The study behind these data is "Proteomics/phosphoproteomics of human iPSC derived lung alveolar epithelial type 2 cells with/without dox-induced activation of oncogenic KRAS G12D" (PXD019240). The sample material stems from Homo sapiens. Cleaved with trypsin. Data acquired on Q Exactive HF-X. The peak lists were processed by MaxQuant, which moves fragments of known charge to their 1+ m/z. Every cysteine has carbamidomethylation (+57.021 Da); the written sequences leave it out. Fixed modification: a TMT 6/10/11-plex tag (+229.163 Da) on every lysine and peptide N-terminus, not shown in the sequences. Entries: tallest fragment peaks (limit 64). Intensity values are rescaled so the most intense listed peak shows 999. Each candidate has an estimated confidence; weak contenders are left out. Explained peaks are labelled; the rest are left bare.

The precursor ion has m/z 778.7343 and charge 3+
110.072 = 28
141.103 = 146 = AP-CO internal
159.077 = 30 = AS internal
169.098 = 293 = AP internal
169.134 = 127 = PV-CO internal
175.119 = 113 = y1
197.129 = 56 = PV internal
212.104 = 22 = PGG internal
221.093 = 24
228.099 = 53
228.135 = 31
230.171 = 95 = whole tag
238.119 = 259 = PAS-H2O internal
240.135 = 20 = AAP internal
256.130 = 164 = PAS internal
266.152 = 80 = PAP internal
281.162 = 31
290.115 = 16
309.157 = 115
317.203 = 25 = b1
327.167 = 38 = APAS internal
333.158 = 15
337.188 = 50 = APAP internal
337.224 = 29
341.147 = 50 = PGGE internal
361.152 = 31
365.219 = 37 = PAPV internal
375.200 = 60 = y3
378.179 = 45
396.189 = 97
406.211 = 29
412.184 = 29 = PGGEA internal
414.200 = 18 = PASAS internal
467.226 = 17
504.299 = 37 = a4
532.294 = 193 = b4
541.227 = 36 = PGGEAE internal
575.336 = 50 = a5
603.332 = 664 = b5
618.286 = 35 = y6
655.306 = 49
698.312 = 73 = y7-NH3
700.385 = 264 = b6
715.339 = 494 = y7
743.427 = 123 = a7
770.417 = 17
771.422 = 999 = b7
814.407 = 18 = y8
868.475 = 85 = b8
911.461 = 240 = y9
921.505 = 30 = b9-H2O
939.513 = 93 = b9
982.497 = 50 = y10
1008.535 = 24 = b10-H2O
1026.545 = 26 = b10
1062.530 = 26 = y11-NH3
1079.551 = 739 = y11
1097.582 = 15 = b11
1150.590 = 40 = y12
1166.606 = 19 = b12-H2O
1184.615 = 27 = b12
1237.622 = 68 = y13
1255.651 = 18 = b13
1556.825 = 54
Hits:
* SSGAAPAPASASAPAPVPGGEAER, 99%
Modifications: only the fixed ones
Chemical formula: C96[13C]4H161N28[15N]O35
Monoisotopic mass: 2333.1814 Da
Bonds covered: 18 of 23
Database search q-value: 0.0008
Protein: Spastin (SPAST, Q9UBP0)
Protein positions: 92-115
Order taken from the database: S2-A4, G19-E21, A22-E23